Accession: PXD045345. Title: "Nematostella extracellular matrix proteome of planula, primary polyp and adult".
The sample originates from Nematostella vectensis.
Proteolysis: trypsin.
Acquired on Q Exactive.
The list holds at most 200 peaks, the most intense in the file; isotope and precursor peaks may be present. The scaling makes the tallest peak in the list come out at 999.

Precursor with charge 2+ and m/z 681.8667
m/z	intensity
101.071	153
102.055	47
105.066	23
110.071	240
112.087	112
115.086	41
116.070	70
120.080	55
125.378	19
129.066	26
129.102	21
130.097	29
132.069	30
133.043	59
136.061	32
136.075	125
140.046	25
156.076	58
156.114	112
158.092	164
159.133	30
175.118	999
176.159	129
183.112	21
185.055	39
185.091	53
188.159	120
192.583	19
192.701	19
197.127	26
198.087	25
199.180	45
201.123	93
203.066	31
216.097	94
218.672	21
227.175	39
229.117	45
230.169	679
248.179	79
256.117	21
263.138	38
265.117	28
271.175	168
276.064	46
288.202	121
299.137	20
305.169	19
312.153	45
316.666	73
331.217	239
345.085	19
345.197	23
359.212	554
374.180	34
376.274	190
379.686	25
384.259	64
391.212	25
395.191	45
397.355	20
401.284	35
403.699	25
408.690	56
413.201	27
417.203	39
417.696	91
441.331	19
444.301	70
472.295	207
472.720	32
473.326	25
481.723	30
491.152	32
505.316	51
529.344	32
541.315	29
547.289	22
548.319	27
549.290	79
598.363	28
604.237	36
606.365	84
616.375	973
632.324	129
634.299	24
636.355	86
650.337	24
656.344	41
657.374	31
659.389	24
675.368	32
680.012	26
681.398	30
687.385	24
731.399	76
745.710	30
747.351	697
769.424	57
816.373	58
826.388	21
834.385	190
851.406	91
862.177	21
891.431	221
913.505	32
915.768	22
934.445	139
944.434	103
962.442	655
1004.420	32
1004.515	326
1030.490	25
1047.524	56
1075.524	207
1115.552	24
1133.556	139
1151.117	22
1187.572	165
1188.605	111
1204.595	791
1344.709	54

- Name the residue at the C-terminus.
  Arginine (R).

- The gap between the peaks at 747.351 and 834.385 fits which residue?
  The spacing of 87.034 matches serine (S), whose residue mass is 87.032.

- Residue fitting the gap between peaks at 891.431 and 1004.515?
  The step is 113.084; leucine or isoleucine (L/I) has residue mass 113.084 and matches it.

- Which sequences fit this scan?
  {"[TMT6plex]-EIC[Carbamidomethyl]DSQILR": 0.99}

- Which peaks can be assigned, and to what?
  m/z 175.12: y1
m/z 616.38: y5
m/z 747.35: b4
m/z 230.17: cleaved tag
m/z 962.44: b6
m/z 359.21: b1
m/z 1004.52: y8
m/z 331.22: a1
m/z 891.43: y7
m/z 472.30: b2
m/z 1075.52: b7
m/z 834.39: b5
m/z 271.18: y2-NH3
m/z 158.09: y1-NH3
m/z 101.07: imm. Q
m/z 934.45: a6
m/z 632.32: b3
m/z 288.20: y2
m/z 112.09: imm. R-NH3
m/z 1188.61: b8
m/z 944.43: b6-H2O
m/z 216.10: int. SQ
m/z 731.40: y6
m/z 444.30: a2
m/z 384.26: y3-NH3
m/z 133.04: imm. C(cam)
m/z 816.37: b5-H2O
m/z 1047.52: a7
m/z 102.06: imm. E
m/z 276.06: int. C[Carbamidomethyl]D
m/z 199.18: int. IL-CO
m/z 227.18: int. IL
m/z 185.06: int. DS-H2O
m/z 401.28: y3
m/z 529.34: y4
m/z 491.15: int. C[Carbamidomethyl]DSQ
m/z 203.07: int. DS
m/z 598.36: y5-H2O
m/z 198.09: int. SQ-H2O

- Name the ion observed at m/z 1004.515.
  The signal at m/z 1004.515 is annotated y8: the last 8 residues (ICDSQILR), charge 1+.

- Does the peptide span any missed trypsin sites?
  No.

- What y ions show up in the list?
  y1, y2, y3, y4, y5, y6, y7 and y8.

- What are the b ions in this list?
  b1, b2, b3, b4, b5, b6, b7 and b8.